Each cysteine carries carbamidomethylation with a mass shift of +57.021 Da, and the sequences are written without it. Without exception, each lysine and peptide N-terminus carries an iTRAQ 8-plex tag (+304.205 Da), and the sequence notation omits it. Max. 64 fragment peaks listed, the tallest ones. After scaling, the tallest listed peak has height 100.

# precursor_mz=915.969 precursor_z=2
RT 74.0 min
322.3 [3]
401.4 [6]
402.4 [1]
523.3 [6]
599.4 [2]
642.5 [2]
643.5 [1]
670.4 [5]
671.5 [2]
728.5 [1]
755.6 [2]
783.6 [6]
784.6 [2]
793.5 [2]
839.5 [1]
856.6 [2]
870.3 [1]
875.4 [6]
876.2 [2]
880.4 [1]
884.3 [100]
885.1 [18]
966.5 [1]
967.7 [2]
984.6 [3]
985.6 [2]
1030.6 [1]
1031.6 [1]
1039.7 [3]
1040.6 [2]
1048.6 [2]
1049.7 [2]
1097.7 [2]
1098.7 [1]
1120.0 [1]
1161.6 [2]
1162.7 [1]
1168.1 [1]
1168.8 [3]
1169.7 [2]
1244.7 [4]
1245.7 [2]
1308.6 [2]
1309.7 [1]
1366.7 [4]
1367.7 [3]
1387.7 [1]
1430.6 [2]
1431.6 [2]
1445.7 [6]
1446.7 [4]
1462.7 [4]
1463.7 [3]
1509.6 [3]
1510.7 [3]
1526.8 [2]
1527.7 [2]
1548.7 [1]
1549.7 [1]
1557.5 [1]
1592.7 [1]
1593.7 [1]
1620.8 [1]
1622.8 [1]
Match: W[Dioxidation]FIQQEM[Oxidation]DLLR, 40%
Peak labels:
401.4  y3
1048.6  y8
1161.6  y9
1308.6  y10
523.3  b1
670.4  b2
783.6  b3
1039.7  b5
1168.8  b6
1526.8  b9-17
642.5  a2
402.4  y3 iso1
671.5  b2 iso1
784.6  b3 iso1
1040.6  b5 iso1
1049.7  y8 iso1
1162.7  y9 iso1
1169.7  b6 iso1
1309.7  y10 iso1
1527.7  b9-17 iso1

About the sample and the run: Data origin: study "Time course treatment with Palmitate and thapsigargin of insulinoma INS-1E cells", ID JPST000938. Source organism: Rattus rattus. Rat INS-1E insulinoma cells were treated with palmitate or thapsigargin over a time course (0, 4, 16, 24 h) in biological duplicate, each set labelled with iTRAQ 8-plex. The study maps the beta-cell proteome response to lipotoxicity and ER stress. Sample conditions: material: INS-1E insulinoma cells; strain: INS-1E. Digest: trypsin. Acquired on LTQ Orbitrap Velos with CID. The fragment scans are low resolution (about ±0.5 m/z).